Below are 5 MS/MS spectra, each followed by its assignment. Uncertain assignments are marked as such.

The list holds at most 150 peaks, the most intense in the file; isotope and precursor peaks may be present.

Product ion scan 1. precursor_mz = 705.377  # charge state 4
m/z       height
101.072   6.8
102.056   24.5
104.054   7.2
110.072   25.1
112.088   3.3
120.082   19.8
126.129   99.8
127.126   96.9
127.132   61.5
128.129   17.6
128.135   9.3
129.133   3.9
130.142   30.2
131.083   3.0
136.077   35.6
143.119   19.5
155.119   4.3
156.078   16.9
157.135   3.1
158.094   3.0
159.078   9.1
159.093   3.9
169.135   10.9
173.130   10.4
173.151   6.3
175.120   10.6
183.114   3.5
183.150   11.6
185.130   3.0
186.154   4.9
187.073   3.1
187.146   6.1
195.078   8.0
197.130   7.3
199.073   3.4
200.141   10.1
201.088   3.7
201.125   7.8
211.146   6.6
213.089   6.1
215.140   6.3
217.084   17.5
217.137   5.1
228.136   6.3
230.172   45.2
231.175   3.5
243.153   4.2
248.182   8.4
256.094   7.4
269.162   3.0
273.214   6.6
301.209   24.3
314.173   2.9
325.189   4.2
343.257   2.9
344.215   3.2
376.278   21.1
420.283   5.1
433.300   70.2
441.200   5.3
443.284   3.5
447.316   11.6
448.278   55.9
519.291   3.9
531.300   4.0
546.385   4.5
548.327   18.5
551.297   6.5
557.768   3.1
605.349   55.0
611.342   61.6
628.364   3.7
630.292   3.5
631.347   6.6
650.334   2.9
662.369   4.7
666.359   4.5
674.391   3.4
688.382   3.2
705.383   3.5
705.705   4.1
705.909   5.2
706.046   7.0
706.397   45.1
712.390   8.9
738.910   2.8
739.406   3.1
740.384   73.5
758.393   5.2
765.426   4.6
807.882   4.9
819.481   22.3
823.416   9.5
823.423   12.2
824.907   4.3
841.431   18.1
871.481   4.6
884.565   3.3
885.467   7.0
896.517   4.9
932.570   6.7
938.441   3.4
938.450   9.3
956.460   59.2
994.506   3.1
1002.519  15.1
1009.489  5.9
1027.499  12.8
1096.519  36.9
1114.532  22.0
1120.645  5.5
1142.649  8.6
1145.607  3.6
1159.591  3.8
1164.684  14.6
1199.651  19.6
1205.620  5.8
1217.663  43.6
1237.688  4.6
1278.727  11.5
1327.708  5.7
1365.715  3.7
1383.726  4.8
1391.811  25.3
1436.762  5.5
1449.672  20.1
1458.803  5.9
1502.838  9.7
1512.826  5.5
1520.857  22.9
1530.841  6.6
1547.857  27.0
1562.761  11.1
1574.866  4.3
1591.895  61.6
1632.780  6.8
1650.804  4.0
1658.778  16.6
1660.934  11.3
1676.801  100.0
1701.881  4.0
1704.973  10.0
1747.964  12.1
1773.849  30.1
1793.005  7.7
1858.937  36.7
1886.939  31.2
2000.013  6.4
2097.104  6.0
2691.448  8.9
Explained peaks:
376.278,y1 +K[TMT6plex]
433.300,y2 +G
548.327,y3 +D
605.349,y4 +G
819.481,y6 +LT
932.570,y7 +I
1520.857,y12
1591.895,y13 +A
1704.973,y14 +L
896.517,y15 2+ +S
301.209,b1 +[TMT6plex]-A
448.278,b2 +F
611.342,b3 +Y
740.384,b4 +E
841.431,b5 +T
956.460,b6 +D
1027.499,b7 +A
1114.532,b8 +S
1449.672,b11 +LAE[Cation:Na]
1562.761,b12 +I
1676.801,b13 +N
1773.849,b14 +P
1886.939,b15 +L
2000.013,b16 +I
531.300,y3-NH3
688.382,y5-H2O
1502.838,y12-H2O
1574.866,y13-NH3
823.416,b5-H2O
938.450,b6-H2O
1009.489,b7-H2O
1096.519,b8-H2O
273.214,a1
420.283,a2
712.390,a4
705.383,precursor 4+
131.083,internal AS-CO
157.135,internal LA-CO
159.078,internal AS
173.130,internal SL-CO
183.114,internal SL-H2O
183.150,internal PL-CO
185.130,internal LA
187.073,internal DA
187.146,internal LT-CO
197.130,internal LT-H2O
199.073,internal TD-H2O
200.141,internal IN-CO
201.125,internal SL
211.146,internal PL
215.140,internal LT
217.084,internal TD
228.136,internal IN
325.189,internal INP
102.056,Imm-E
120.082,Imm-F
136.077,Imm-Y
230.172,cleaved tag
126.129,reporter
127.126,reporter
127.132,reporter
128.129,reporter
128.135,reporter
129.133,reporter
130.142,reporter
231.175,cleaved tag iso1
Possible sequences: {"[TMT6plex]-AFYETDASLAEINPLILTGDGK[TMT6plex] and a sodium ion in place of a proton (+21.982 Da), position not fixed by the fragments": 0.90}

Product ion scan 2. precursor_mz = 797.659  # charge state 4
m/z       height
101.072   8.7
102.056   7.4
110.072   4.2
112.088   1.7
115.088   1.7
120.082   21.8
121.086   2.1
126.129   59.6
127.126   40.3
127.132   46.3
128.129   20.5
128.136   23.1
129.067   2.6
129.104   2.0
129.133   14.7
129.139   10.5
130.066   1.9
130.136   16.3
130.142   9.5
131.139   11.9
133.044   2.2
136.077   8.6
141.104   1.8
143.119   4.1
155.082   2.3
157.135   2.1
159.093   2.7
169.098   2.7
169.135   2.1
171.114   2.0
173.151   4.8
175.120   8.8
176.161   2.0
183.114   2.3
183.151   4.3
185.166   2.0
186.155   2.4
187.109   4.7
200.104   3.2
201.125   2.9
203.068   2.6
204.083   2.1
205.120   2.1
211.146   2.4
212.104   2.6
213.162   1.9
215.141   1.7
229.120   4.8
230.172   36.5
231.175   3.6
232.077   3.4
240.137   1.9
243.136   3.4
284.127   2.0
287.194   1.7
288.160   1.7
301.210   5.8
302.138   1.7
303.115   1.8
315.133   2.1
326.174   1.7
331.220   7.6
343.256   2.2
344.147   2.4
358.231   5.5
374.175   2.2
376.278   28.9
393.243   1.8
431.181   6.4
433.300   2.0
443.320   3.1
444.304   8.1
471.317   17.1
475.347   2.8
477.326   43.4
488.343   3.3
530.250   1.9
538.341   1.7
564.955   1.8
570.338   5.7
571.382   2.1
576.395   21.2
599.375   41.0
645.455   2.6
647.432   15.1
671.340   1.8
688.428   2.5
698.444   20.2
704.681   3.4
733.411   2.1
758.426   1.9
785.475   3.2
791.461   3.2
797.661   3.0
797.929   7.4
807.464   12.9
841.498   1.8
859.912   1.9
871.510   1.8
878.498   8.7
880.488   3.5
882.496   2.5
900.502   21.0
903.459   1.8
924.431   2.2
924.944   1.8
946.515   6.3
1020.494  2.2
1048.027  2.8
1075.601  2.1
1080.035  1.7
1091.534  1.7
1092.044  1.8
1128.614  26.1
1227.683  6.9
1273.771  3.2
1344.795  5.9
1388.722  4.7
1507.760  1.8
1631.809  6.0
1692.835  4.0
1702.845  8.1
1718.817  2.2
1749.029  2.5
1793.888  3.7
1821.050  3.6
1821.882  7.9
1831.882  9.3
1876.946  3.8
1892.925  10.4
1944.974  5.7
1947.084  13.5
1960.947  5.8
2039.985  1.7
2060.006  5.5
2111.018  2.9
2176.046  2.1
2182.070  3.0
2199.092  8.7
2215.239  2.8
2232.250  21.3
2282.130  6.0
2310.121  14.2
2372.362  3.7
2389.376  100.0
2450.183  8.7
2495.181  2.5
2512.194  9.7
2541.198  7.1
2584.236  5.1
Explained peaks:
376.278,y1 +K[TMT6plex]
477.326,y2 +T
576.395,y3 +V
647.432,y4 +A
807.464,y5 +C[Carbamidomethyl]
878.498,y6 +A
924.431,y15 2+
1960.947,y16 +I
2060.006,y17 +V
301.210,b1 +[TMT6plex]-A
358.231,b2 +G
471.317,b3 +L
599.375,b4 +Q
698.444,b5 +V
785.475,b6 +S
900.502,b7 +D
1128.614,b9 +LD
1227.683,b10 +V
1507.760,b12 +IE[Cation:K]
1692.835,b14 +AN
1821.882,b15 +E
1892.925,b16 +A
2039.985,b17 +F
2111.018,b18 +A
2182.070,b19 +A
2310.121,b20 +Q
2541.198,b22 +AC[Carbamidomethyl]
882.496,b7-H2O
443.320,a3
571.382,a4
1793.888,a15
2282.130,a20
797.661,precursor 4+
143.119,internal GL-CO
169.098,internal VS-H2O
171.114,internal GL
183.114,internal VT-H2O
185.166,internal VI-CO
187.109,internal VS
200.104,internal AQ
201.125,internal VT
203.068,internal SD
204.083,internal AC[Carbamidomethyl]-CO
213.162,internal VI
229.120,internal DL
232.077,internal AC[Carbamidomethyl]
284.127,internal VSD-H2O
302.138,internal VSD
303.115,internal AC[Carbamidomethyl]A
315.133,internal ANE
344.147,internal DLD
431.181,internal SDLD
101.072,Imm-Q
102.056,Imm-E
120.082,Imm-F
133.044,Imm-C(cam)
230.172,cleaved tag
126.129,reporter
127.126,reporter
127.132,reporter
128.129,reporter
128.136,reporter
129.133,reporter
129.139,reporter
130.136,reporter
130.142,reporter
131.139,reporter
121.086,Imm-F iso1
231.175,cleaved tag iso1
Possible sequences: {"[TMT6plex]-AGLQVSDLDVIEANEAFAAQAC[Carbamidomethyl]AVTK[TMT6plex], carrying a potassium ion in place of a proton (+37.956 Da) at an undetermined site": 0.90}

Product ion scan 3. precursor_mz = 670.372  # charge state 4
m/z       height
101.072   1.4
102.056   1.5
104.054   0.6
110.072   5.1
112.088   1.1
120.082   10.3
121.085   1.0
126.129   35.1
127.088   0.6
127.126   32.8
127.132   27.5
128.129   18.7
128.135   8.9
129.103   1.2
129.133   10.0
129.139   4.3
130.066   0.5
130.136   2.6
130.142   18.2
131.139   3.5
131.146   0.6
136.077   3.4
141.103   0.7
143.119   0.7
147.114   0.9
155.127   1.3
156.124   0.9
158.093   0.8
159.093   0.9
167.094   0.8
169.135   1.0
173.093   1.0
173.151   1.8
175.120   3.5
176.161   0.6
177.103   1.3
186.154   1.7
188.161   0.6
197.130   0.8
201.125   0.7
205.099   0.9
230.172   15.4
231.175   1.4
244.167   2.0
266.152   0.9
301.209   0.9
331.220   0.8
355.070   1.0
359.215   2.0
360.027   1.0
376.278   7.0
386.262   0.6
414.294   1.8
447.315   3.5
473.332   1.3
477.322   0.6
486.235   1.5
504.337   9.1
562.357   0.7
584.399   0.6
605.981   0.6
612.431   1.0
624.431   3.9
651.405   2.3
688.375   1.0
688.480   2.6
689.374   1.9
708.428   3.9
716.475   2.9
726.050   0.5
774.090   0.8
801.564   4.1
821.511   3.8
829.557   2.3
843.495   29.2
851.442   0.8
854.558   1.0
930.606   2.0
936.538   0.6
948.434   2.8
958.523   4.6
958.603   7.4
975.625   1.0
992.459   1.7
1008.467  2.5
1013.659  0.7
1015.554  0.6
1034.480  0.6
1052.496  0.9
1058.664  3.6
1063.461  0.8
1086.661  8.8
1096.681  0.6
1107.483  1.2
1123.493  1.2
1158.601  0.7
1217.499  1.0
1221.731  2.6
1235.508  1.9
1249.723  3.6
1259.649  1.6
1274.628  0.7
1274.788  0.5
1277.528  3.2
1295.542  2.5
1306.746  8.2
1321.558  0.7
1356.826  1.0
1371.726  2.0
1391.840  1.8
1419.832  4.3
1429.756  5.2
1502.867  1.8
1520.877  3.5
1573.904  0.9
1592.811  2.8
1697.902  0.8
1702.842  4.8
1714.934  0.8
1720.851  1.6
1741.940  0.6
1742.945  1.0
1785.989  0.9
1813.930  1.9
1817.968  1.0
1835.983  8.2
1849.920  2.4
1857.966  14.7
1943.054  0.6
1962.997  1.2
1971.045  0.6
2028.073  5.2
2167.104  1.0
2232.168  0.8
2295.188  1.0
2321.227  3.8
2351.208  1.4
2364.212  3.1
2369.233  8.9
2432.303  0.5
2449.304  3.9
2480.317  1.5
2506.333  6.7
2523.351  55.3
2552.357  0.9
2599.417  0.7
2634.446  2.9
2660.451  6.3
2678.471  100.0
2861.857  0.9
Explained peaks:
376.278,y1 +K[TMT6plex]
447.315,y2 +A
504.337,y3 +G
651.405,y4 +F
708.428,y5 +G
821.511,y6 +L
936.538,y7 +D
1158.601,y9 +AE[Cation:Na]
1259.649,y10 +T
1429.756,y12 +GL
1592.811,y13 +Y
1849.920,y15 +EQ
1962.997,y16 +I
774.090,y17 3+ +K[TMT6plex]
359.215,b1 +[TMT6plex]-E
716.475,b2 +K[TMT6plex]
829.557,b3 +I
958.603,b4 +E
1086.661,b5 +Q
1249.723,b6 +Y
1306.746,b7 +G
1419.832,b8 +L
1520.877,b9 +T
1742.945,b11 +AE[Cation:Na]
1857.966,b12 +D
1971.045,b13 +L
2028.073,b14 +G
2232.168,b16 +FG
1502.867,b9-H2O
1573.904,b10-H2O
331.220,a1
688.480,a2
801.564,a3
930.606,a4
1058.664,a5
1221.731,a6
1391.840,a8
1943.054,a13
2678.471,precursor
101.072,Imm-Q
102.056,Imm-E
120.082,Imm-F
136.077,Imm-Y
230.172,cleaved tag
126.129,reporter
127.126,reporter
127.132,reporter
128.129,reporter
128.135,reporter
129.133,reporter
129.139,reporter
130.136,reporter
130.142,reporter
131.139,reporter
131.146,reporter
121.085,Imm-F iso1
231.175,cleaved tag iso1
Possible sequences: {"[TMT6plex]-EK[TMT6plex]IEQYGLTAEDLGFGAK[TMT6plex] with a sodium ion in place of a proton (+21.982 Da) (unlocalised)": 0.90}

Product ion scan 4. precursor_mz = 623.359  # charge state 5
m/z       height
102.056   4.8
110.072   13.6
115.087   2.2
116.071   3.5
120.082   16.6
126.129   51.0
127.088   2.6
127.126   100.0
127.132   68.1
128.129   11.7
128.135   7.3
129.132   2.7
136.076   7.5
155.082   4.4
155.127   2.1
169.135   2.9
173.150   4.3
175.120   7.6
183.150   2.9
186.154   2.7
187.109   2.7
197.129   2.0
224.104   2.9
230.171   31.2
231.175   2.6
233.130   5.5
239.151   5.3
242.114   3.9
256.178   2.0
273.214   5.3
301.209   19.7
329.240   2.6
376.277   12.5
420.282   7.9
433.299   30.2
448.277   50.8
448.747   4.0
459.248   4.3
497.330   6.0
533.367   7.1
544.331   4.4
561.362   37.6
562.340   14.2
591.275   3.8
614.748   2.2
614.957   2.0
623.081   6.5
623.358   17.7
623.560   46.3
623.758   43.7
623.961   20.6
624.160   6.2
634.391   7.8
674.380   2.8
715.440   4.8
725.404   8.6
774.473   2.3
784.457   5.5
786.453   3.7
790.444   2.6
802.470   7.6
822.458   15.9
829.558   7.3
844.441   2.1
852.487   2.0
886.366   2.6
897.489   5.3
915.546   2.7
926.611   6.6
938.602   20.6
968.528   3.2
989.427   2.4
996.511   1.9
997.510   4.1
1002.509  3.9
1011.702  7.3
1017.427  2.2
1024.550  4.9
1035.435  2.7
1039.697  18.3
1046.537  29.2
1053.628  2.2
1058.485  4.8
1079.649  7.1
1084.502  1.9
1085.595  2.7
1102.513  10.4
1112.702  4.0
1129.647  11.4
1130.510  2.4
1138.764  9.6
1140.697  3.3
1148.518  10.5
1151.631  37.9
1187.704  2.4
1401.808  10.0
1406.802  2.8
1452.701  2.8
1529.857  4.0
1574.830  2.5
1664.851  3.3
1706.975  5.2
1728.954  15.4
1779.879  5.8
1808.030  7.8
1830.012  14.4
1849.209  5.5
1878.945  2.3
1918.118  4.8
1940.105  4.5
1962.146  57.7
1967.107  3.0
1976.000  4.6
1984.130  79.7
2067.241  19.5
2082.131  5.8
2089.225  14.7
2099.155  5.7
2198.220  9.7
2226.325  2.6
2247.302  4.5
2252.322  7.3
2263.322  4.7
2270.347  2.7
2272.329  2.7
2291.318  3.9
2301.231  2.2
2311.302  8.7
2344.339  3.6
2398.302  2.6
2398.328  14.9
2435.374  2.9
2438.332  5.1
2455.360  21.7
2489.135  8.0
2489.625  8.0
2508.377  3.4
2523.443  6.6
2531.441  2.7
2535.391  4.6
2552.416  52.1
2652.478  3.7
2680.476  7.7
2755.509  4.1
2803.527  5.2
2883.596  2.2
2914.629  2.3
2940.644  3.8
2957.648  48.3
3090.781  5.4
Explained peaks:
376.277,y1 +K[TMT6plex]
433.299,y2 +G
562.340,y3 +E
725.404,y4 +Y
822.458,y5 +P
1024.550,y7 +TT
1706.975,y11
1962.146,y13 +VR
2099.155,y14 +D[Cation:Na]
2198.220,y15 +V
2311.302,y16 +L
2398.328,y17 +S
2455.360,y18 +G
2552.416,y19 +P
301.209,b1 +[TMT6plex]-A
448.277,b2 +F
561.362,b3 +L
715.440,b5 +PG
802.470,b6 +S
915.546,b7 +L
1151.631,b9 +VD[Cation:Na]
1406.802,b11 +VR
2089.225,b15
2291.318,b17 +TT
2680.476,b20 +PYE
544.331,y3-H2O
2082.131,y14-NH3
2438.332,y18-NH3
2535.391,y19-NH3
784.457,b6-H2O
273.214,a1
420.282,a2
533.367,a3
774.473,a6
2263.322,a17
2652.478,a20
623.358,precursor 5+
127.088,internal PG-CO
155.082,internal PG
224.104,internal PGS-H2O
242.114,internal PGS
256.178,internal VR
591.275,internal PGSLVD[Cation:Na]
102.056,Imm-E
120.082,Imm-F
136.076,Imm-Y
230.171,cleaved tag
126.129,reporter
127.126,reporter
127.132,reporter
128.129,reporter
128.135,reporter
129.132,reporter
231.175,cleaved tag iso1
623.560,precursor 5+ iso1
623.758,precursor 5+ iso2
623.961,precursor 5+ iso3
Possible sequences: {"[TMT6plex]-AFLPGSLVDVRPIK[TMT6plex]DTTPYEGK[TMT6plex] + a sodium ion in place of a proton (+21.982 Da) (site open)": 0.90}

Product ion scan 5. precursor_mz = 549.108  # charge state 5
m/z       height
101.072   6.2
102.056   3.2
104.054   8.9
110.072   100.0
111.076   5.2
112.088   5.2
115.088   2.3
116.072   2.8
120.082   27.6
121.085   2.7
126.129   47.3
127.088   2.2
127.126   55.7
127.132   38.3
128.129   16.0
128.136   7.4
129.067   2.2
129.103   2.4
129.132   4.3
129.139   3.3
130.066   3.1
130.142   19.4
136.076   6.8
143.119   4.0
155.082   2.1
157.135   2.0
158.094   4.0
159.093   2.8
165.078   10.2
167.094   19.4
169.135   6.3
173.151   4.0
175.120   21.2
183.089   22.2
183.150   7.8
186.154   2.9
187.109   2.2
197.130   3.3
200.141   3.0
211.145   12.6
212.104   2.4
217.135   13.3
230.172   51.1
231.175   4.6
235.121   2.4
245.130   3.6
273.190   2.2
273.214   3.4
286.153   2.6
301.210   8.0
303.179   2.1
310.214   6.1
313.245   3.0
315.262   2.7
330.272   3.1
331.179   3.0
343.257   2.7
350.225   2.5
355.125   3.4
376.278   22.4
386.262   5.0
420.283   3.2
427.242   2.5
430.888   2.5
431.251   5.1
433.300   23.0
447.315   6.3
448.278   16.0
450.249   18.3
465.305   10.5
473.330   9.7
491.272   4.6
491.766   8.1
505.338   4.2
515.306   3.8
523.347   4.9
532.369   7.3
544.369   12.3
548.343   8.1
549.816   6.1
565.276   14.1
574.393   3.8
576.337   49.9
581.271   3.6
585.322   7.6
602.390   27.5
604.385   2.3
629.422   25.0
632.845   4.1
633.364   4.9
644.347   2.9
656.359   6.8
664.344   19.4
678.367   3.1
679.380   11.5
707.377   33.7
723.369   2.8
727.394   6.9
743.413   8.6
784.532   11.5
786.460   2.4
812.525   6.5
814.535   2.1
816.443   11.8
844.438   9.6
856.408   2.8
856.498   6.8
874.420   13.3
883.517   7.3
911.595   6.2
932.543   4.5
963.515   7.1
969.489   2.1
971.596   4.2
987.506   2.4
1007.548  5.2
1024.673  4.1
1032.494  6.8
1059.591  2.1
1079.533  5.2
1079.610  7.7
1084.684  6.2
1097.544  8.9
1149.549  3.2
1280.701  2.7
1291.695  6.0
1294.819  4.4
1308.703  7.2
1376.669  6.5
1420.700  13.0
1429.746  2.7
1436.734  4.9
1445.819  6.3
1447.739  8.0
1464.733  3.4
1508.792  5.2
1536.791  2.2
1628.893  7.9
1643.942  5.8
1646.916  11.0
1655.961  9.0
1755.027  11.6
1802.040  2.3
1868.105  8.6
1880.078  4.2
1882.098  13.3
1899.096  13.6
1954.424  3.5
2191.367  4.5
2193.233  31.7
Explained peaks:
175.120,y1 +R
303.179,y2 +Q
450.249,y3 +F
565.276,y4 +D
664.344,y5 +V
633.364,y13 3+
301.210,b1 +[TMT6plex]-A
448.278,b2 +F
576.337,b3 +Q
707.377,b4 +M
844.438,b5 +H
1445.819,b8 +PFK[TMT6plex]
158.094,y1-NH3
286.153,y2-NH3
1880.078,y13-H2O
273.214,a1
420.283,a2
679.380,a4
816.443,a5
602.390,internal PFK[TMT6plex]
101.072,Imm-Q
104.054,Imm-M
110.072,Imm-H
112.088,Imm-R-NH3
120.082,Imm-F
230.172,cleaved tag
126.129,reporter
127.126,reporter
127.132,reporter
128.129,reporter
128.136,reporter
129.132,reporter
129.139,reporter
130.142,reporter
111.076,Imm-H iso1
121.085,Imm-F iso1
231.175,cleaved tag iso1
Possible sequences: {"[TMT6plex]-AFQMHPFK[TMT6plex]P[Oxidation]LVLH[Carbamidomethyl]VDFQR": 0.35}

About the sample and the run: The sample material stems from Cupriavidus necator H16. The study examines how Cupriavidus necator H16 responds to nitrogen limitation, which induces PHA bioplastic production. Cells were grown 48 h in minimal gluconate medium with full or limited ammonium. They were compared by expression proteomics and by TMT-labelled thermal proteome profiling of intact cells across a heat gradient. Protease for the digest: trypsin. The spectra were recorded on Q Exactive. Note that fragments of known charge are reported as if singly charged.